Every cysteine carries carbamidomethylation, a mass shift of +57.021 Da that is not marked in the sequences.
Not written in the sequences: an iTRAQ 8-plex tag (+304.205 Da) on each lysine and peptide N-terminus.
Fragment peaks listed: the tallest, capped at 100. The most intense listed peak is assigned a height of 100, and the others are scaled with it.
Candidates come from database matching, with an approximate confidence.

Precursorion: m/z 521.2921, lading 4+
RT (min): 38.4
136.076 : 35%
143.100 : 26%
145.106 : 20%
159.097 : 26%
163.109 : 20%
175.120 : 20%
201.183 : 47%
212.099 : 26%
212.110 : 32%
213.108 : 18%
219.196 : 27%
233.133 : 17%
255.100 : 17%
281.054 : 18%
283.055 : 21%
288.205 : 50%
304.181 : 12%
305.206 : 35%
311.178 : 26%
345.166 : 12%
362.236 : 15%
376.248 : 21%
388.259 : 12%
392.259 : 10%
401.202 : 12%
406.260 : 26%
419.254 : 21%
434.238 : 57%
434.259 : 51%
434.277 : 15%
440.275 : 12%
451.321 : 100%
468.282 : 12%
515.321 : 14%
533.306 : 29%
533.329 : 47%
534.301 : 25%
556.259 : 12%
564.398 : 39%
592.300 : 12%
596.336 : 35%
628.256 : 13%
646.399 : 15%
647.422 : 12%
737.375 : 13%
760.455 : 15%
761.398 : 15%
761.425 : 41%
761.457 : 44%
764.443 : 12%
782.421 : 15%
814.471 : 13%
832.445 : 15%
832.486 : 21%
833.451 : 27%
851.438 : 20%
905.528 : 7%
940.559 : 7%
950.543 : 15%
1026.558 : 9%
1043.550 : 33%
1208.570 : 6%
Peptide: EVLDAPNVMNMIK (0.99)
Molecular formula: C77[13C]14H156N22[15N]2O26S2; Calculated mass: 2081.1474 Da; Share of listed intensity explained: 28%; Neutral mass: 2081.139 Da
Matched peaks:
ion	m/z
a1	406.260
b1	434.259
y1	451.321
b2-18	515.321
b2	533.329
y2	564.398
b3	646.399
b4	761.425
b5-18	814.471
b5	832.486
b7-17	1026.558
b7	1043.550

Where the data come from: Biological source: Arachis hypogaea. Conditions of this sample: run type: fraction series; material: shell; extract: high-pH reversed-phase peptide fraction; itraq channels: mixed treatment conditions. The proteins were cleaved with trypsin. Spectra were acquired on TripleTOF 5600.